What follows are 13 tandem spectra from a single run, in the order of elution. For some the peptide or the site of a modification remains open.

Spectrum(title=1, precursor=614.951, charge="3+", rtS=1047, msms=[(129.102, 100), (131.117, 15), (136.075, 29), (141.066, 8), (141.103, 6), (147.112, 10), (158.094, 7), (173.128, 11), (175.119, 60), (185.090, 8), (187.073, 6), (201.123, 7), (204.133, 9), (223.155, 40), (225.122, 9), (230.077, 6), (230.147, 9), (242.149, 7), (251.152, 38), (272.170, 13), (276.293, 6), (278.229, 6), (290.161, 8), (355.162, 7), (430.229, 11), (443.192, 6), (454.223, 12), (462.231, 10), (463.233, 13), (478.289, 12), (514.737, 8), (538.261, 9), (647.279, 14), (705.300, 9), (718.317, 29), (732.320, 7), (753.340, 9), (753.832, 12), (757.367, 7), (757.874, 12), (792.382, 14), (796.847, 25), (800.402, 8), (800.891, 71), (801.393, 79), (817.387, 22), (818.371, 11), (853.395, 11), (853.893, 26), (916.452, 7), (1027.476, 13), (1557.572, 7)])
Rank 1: HLSPEQEDEQD(cam)FRR
P(correct): 20%
Alternative assignments: HLSPEQEDE(cam)QDFRR 20%
The peaks do not settle the modification site.
Matched peaks (first sequence): 175.12 -> y1 | 478.29 -> y3 | 454.22 -> y6^2+ | 753.34 -> y11^2+ | 796.85 -> y12^2+ | 853.40 -> y13^2+ | 251.15 -> b2 | 158.09 -> y1-17 | 223.16 -> a2 | 355.16 -> internal PEQ

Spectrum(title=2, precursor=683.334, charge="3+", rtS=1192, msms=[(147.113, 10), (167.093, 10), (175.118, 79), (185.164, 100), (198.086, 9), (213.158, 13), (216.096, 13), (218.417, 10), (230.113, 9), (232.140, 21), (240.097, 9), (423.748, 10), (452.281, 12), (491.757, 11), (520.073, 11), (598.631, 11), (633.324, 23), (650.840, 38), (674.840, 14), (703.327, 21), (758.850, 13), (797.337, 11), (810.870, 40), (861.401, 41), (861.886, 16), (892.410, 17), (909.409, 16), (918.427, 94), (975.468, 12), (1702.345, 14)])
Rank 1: VLNTSQGNEAK(me)GSDTLEDR
P(correct): 60%
Alternative assignments: VLNTSQGNE(me)AKGSDTLEDR 25%
The peaks do not settle the modification site.
Matched peaks (first sequence): 175.12 -> y1 | 633.32 -> y5 | 892.41 -> y8 | 703.33 -> y13^2+ | 810.87 -> y15^2+ | 861.40 -> y16^2+ | 918.43 -> y17^2+ | 213.16 -> b2 | 650.84 -> b13^2+ | 758.85 -> b15^2+ | 909.41 -> y17-18^2+ | 185.16 -> a2 | 198.09 -> internal NT-18 | 216.10 -> internal NT

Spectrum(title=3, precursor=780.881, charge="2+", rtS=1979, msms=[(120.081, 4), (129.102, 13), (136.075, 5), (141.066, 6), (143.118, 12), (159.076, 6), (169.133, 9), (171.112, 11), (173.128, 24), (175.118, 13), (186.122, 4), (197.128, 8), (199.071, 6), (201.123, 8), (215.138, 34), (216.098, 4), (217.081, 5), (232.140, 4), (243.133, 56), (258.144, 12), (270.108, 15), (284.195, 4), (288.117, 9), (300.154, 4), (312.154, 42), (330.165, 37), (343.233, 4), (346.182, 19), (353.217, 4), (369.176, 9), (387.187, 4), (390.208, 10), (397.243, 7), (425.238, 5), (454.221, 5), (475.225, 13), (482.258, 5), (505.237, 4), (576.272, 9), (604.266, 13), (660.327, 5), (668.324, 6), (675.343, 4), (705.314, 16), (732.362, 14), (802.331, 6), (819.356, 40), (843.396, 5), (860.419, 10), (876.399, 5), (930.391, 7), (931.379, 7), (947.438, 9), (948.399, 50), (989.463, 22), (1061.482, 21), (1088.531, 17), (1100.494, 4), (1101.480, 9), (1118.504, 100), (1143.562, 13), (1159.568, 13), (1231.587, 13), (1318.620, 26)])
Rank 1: LESIGLENTEE(cam)NR
P(correct): 30%
Matched peaks: 175.12 -> y1 | 475.23 -> y3 | 604.27 -> y4 | 705.31 -> y5 | 819.36 -> y6 | 948.40 -> y7 | 1061.48 -> y8 | 1118.50 -> y9 | 1231.59 -> y10 | 1318.62 -> y11 | 243.13 -> b2 | 330.17 -> b3 | 802.33 -> y6-17 | 930.39 -> y7-18 | 931.38 -> y7-17 | 1100.49 -> y9-18 | 1101.48 -> y9-17 | 312.15 -> b3-18 | 425.24 -> b4-18 | 482.26 -> b5-18 | 215.14 -> a2 | 143.12 -> internal IG-28 | 171.11 -> internal IG | 173.13 -> internal SI-28 | 199.07 -> internal ES-18 | 201.12 -> internal SI | 216.10 -> internal NT | 217.08 -> internal ES | 258.14 -> internal SIG | 284.20 -> internal IGL | 300.15 -> internal GLE | 387.19 -> internal ESIG

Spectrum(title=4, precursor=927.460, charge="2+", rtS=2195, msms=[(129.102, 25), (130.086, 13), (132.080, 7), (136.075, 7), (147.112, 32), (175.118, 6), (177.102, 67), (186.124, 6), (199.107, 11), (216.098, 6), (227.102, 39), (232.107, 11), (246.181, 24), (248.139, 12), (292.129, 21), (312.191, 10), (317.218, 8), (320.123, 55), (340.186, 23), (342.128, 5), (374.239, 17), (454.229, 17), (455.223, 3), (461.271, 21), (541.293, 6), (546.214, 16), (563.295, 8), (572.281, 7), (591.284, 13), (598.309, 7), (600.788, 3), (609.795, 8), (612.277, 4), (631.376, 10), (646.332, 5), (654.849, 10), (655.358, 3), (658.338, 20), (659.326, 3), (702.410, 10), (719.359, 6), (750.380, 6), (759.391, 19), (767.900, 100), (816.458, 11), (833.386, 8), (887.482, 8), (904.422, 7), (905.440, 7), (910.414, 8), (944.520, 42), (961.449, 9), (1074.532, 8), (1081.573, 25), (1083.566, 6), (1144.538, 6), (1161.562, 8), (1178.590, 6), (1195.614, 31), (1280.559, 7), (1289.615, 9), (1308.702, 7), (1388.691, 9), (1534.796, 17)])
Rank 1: (cam)-FDPEINHGANAGLSGAVK
P(correct): 65%
Alternative assignments: FD(cam)PEINHGANAGLSGAVK 5%
The peaks do not settle the modification site.
Matched peaks (first sequence): 147.11 -> y1 | 246.18 -> y2 | 317.22 -> y3 | 374.24 -> y4 | 461.27 -> y5 | 631.38 -> y7 | 702.41 -> y8 | 816.46 -> y9 | 944.52 -> y11 | 1081.57 -> y12 | 541.29 -> y12^2+ | 1195.61 -> y13 | 598.31 -> y13^2+ | 1308.70 -> y14 | 654.85 -> y14^2+ | 1534.80 -> y16 | 767.90 -> y16^2+ | 320.12 -> b2 | 546.21 -> b4 | 910.41 -> b7 | 612.28 -> b11^2+ | 1280.56 -> b12 | 129.10 -> y1-18 | 130.09 -> y1-17 | 1178.59 -> y13-17 | 646.33 -> y14-17^2+ | 759.39 -> y16-17^2+ | 177.10 -> a1 | 292.13 -> a2 | 199.11 -> internal PE-28 | 216.10 -> internal SGA | 227.10 -> internal PE | 340.19 -> internal PEI | 342.13 -> internal DPE | 454.23 -> internal PEIN | 591.28 -> internal PEINH

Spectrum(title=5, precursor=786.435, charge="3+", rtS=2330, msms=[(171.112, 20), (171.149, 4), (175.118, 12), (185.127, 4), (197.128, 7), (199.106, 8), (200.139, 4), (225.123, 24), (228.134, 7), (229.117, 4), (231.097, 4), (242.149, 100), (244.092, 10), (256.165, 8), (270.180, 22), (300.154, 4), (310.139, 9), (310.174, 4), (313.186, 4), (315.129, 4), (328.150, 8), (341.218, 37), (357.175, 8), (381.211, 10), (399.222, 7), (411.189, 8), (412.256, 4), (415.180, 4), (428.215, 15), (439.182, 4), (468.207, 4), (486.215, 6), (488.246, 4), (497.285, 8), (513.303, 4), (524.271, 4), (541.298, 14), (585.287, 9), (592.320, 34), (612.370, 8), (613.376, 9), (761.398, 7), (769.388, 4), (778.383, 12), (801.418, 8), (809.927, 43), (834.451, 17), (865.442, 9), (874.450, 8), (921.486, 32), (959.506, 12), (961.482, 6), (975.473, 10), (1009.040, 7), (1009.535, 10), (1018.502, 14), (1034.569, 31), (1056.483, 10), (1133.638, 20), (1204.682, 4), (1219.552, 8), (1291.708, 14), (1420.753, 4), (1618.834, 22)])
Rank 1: LQVVAVEPTESAVLSGGKPGPH(cam)K
P(correct): 70%
Matched peaks: 592.32 -> y5 | 834.45 -> y8 | 921.49 -> y9 | 1034.57 -> y10 | 1133.64 -> y11 | 1204.68 -> y12 | 1291.71 -> y13 | 1420.75 -> y14 | 761.40 -> y15^2+ | 1618.83 -> y16 | 809.93 -> y16^2+ | 874.45 -> y17^2+ | 959.51 -> y19^2+ | 242.15 -> b2 | 341.22 -> b3 | 1009.04 -> b21^2+ | 801.42 -> y16-17^2+ | 865.44 -> y17-18^2+ | 225.12 -> b2-17 | 171.11 -> internal VA | 199.11 -> internal PT | 200.14 -> internal QV-28 | 228.13 -> internal QV | 229.12 -> internal VE | 231.10 -> internal TE | 270.18 -> internal VVA | 300.15 -> internal AVE | 310.14 -> internal EPT-18 | 328.15 -> internal EPT | 399.22 -> internal VAVE | 415.18 -> internal PTES | 486.22 -> internal PTESA | 585.29 -> internal PTESAV | 1009.54 -> b21^2+ iso1

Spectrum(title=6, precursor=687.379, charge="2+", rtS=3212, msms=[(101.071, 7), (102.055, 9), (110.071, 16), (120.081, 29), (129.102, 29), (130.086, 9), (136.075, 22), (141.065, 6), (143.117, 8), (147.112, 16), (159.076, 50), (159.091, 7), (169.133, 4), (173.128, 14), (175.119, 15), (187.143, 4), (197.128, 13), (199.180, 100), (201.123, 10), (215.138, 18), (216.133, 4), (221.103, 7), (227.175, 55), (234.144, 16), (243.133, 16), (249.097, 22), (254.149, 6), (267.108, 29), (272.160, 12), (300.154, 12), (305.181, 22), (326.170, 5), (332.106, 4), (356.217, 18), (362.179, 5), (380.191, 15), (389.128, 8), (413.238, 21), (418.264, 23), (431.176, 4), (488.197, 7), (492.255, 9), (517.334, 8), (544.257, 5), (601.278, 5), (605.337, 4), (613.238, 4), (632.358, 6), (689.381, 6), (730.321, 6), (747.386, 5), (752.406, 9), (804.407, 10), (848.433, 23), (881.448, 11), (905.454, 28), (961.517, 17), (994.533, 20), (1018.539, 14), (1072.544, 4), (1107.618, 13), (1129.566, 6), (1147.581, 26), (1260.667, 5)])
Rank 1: ILE(cam)ITDDVLASK
P(correct): 25%
Alternative assignments: ILEITDD(cam)VLASK 25%; ILEITD(cam)DVLASK 25%
The peaks do not settle the modification site.
Matched peaks (first sequence): 147.11 -> y1 | 234.14 -> y2 | 305.18 -> y3 | 418.26 -> y4 | 517.33 -> y5 | 632.36 -> y6 | 747.39 -> y7 | 848.43 -> y8 | 961.52 -> y9 | 1147.58 -> y10 | 1260.67 -> y11 | 227.18 -> b2 | 413.24 -> b3 | 129.10 -> y1-18 | 130.09 -> y1-17 | 216.13 -> y2-18 | 1129.57 -> y10-18 | 199.18 -> a2 | 254.15 -> internal LAS-18 | 272.16 -> internal LAS | 332.11 -> internal TDD | 431.18 -> internal TDDV

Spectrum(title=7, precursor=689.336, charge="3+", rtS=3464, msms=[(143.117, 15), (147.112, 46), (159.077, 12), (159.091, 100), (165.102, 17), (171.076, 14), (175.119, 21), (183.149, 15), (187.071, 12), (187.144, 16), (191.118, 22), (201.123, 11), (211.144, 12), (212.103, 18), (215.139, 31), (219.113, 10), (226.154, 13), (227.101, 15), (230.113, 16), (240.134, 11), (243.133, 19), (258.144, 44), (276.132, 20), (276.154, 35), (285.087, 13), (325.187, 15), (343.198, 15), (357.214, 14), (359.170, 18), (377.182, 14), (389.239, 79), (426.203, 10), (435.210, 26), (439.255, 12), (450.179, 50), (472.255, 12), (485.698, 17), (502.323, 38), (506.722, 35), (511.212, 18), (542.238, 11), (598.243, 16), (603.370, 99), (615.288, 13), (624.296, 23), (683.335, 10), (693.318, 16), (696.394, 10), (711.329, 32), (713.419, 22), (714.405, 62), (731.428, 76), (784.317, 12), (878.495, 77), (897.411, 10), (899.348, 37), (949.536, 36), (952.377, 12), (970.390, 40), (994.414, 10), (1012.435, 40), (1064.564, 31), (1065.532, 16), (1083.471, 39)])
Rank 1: unknown

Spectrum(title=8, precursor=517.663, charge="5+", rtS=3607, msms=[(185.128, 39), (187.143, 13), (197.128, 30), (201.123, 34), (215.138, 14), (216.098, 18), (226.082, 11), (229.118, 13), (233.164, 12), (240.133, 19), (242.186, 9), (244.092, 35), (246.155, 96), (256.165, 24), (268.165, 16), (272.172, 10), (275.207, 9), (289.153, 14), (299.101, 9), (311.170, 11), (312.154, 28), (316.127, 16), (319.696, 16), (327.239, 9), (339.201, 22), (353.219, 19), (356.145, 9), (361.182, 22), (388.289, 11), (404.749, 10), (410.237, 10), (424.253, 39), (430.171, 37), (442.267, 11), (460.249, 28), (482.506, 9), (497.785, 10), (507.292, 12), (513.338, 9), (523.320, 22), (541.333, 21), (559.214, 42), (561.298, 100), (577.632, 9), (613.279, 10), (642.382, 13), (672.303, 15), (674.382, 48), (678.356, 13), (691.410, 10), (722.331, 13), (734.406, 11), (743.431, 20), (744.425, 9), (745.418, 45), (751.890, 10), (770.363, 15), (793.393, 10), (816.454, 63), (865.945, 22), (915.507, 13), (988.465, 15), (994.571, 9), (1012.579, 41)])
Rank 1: NEWEVPVDLFFH(cam)RDPEELKK
P(correct): 25%
Alternative assignments: NEWEVPVDLFFHRD(cam)PEELKK 10%
The peaks do not settle the modification site.
Matched peaks (first sequence): 275.21 -> y2 | 388.29 -> y3 | 743.43 -> y6 | 678.36 -> y10^2+ | 751.89 -> y11^2+ | 865.95 -> y13^2+ | 577.63 -> y13^3+ | 244.09 -> b2 | 430.17 -> b3 | 559.21 -> b4 | 226.08 -> b2-18 | 216.10 -> a2

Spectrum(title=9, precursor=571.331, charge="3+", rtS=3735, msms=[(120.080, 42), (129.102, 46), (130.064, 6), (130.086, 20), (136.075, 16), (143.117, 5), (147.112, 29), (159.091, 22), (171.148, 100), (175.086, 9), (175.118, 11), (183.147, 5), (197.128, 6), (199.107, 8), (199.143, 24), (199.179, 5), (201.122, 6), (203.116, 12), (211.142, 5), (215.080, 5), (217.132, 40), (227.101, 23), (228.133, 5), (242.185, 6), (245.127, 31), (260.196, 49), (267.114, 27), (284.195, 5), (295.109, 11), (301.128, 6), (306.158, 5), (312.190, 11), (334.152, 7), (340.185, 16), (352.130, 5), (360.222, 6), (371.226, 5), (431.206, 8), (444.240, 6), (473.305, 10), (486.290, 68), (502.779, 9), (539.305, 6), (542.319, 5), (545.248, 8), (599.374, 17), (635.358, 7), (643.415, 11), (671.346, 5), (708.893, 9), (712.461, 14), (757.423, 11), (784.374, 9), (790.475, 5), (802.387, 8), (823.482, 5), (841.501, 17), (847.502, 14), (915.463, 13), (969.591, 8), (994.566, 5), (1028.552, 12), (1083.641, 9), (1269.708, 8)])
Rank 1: no reliable match

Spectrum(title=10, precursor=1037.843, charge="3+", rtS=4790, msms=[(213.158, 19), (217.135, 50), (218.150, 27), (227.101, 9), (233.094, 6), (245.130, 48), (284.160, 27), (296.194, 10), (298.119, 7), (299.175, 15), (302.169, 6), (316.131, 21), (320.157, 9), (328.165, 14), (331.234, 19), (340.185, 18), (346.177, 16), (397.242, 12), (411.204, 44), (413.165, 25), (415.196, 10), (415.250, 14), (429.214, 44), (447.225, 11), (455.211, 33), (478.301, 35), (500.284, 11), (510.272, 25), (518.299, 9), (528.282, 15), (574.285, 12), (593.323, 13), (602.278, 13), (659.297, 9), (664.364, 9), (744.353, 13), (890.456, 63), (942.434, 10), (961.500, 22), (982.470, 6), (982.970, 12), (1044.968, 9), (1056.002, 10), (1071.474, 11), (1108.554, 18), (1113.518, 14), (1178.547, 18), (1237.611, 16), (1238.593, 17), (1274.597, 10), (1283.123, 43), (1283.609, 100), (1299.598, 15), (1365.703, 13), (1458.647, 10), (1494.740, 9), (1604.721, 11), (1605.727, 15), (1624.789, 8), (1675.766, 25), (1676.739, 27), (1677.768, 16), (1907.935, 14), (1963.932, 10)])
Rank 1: LMTTVPLEDFGPWEEKEFAPEADFLAK via the M+1 peak
P(correct): 99%
Matched intensity: 65% | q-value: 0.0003 | Residues the ladder does not order: L1-M2, P6-E8, G11-E14, P20-E21, A26-K27
Matched peaks: 218.15 -> y2 | 331.23 -> y3 | 478.30 -> y4 | 593.32 -> y5 | 664.36 -> y6 | 890.46 -> y8 | 961.50 -> y9 | 1108.55 -> y10 | 1237.61 -> y11 | 1365.70 -> y12 | 1494.74 -> y13 | 1963.93 -> y17 | 982.47 -> y17^2+ | 1056.00 -> y18^2+ | 1113.52 -> y19^2+ | 1283.12 -> y22^2+ | 245.13 -> b2 | 346.18 -> b3 | 447.23 -> b4 | 1274.60 -> y22-17^2+ | 328.17 -> b3-18 | 429.21 -> b4-18 | 528.28 -> b5-18 | 1283.61 -> b12-18 | 217.14 -> a2 | 227.10 -> internal PE | 233.09 -> internal MT | 284.16 -> internal TTV-18 | 302.17 -> internal TTV | 340.19 -> internal PLE | 413.17 -> internal PEAD | 455.21 -> internal PLED | 602.28 -> internal PLEDF | 659.30 -> internal PLEDFG | 982.97 -> y17^2+ iso1

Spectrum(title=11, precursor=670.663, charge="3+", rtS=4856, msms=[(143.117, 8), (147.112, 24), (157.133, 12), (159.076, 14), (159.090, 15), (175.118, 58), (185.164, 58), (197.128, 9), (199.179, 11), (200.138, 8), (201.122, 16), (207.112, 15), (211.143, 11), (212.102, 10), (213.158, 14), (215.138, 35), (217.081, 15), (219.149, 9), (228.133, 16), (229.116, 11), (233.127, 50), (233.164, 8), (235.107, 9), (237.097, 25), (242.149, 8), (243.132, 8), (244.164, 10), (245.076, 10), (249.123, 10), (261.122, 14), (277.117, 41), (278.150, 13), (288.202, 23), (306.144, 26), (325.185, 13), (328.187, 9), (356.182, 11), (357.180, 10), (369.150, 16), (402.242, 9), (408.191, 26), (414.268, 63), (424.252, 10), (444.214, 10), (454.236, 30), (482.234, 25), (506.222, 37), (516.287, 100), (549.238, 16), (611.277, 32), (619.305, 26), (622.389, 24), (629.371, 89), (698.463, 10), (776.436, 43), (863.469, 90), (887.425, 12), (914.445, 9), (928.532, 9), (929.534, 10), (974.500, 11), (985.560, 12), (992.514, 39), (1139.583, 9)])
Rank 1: TH(ox)NLEPYFESFINNLR
P(correct): 75%
Matched peaks: 175.12 -> y1 | 288.20 -> y2 | 402.24 -> y3 | 516.29 -> y4 | 629.37 -> y5 | 776.44 -> y6 | 863.47 -> y7 | 992.51 -> y8 | 1139.58 -> y9 | 369.15 -> b3 | 482.23 -> b4 | 611.28 -> b5 | 306.14 -> b5^2+ | 974.50 -> y8-18 | 237.10 -> b2-18 | 454.24 -> a4 | 200.14 -> internal NL-28 | 207.11 -> internal SF-28 | 215.14 -> internal LE-28 | 217.08 -> internal ES | 228.13 -> internal NL | 233.13 -> internal PY-28 | 235.11 -> internal SF | 243.13 -> internal LE | 249.12 -> internal FE-28 | 261.12 -> internal PY | 277.12 -> internal FE | 408.19 -> internal PYF

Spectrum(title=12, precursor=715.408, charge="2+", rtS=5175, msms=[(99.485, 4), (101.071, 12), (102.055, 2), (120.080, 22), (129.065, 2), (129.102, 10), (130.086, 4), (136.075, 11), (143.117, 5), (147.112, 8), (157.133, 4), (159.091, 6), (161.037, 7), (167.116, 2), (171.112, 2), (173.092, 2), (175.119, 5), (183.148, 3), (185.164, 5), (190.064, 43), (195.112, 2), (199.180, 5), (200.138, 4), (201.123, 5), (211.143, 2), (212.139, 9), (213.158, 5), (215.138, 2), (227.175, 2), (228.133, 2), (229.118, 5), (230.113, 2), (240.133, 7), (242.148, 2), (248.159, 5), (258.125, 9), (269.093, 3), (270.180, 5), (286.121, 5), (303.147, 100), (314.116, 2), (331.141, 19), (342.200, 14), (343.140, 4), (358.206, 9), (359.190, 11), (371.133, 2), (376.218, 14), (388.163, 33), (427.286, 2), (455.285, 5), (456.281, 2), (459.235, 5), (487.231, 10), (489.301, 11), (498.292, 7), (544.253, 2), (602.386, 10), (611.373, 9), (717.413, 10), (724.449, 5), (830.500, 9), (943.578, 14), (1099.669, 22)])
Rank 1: (cam)-C(cam)IGVLLDLIQTK
P(correct): 45%
Matched peaks: 147.11 -> y1 | 248.16 -> y2 | 376.22 -> y3 | 489.30 -> y4 | 602.39 -> y5 | 717.41 -> y6 | 830.50 -> y7 | 943.58 -> y8 | 1099.67 -> y10 | 331.14 -> b2 | 388.16 -> b3 | 487.23 -> b4 | 129.10 -> y1-18 | 130.09 -> y1-17 | 358.21 -> y3-18 | 359.19 -> y3-17 | 190.06 -> a1 | 303.15 -> a2 | 459.24 -> a4 | 143.12 -> internal IG-28 | 171.11 -> internal IG | 185.16 -> internal VL-28 | 199.18 -> internal LL-28 | 201.12 -> internal LD-28 | 213.16 -> internal VL | 227.18 -> internal LL | 229.12 -> internal LD | 230.11 -> internal QT | 242.15 -> internal IQ | 270.18 -> internal IGV | 342.20 -> internal LLD | 455.29 -> internal LLDL | 456.28 -> internal LIQT | 101.07 -> immonium Q

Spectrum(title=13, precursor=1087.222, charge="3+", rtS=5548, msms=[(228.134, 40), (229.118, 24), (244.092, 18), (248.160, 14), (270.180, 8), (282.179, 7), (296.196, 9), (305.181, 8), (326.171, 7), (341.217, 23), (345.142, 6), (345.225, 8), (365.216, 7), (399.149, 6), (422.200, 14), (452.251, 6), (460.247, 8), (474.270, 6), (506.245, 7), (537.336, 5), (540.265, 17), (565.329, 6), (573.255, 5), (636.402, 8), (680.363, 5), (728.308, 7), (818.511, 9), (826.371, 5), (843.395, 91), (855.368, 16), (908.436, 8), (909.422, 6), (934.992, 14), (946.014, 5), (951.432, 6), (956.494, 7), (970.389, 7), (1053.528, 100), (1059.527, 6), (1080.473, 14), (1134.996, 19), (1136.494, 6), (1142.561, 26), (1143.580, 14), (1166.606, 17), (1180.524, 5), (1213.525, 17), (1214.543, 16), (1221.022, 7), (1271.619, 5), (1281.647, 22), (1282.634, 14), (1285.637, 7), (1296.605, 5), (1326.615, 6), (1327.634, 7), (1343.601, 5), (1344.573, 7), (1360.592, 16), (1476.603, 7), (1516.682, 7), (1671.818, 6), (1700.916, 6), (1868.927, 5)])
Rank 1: (cam)-LGIPVVSILDTNC(cam)DPDLVDIPIPGNDDAVR
P(correct): 40%
Matched peaks: 345.23 -> y3 | 460.25 -> y4 | 843.40 -> y8 | 422.20 -> y8^2+ | 956.49 -> y9 | 1053.53 -> y10 | 1166.61 -> y11 | 1281.65 -> y12 | 228.13 -> b2 | 341.22 -> b3 | 537.34 -> b5 | 636.40 -> b6 | 826.37 -> y8-17 | 818.51 -> b8-18 | 229.12 -> internal LD | 296.20 -> internal PVV | 326.17 -> internal PDL | 365.22 -> internal PIPG | 540.27 -> internal PDLVD

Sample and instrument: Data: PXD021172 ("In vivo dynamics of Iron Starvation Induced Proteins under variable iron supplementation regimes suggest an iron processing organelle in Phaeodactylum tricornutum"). The material is from Phaeodactylum tricornutum. The sample: material: cells. Digest: trypsin. The mass spectrometer used for acquisition was Q Exactive Plus.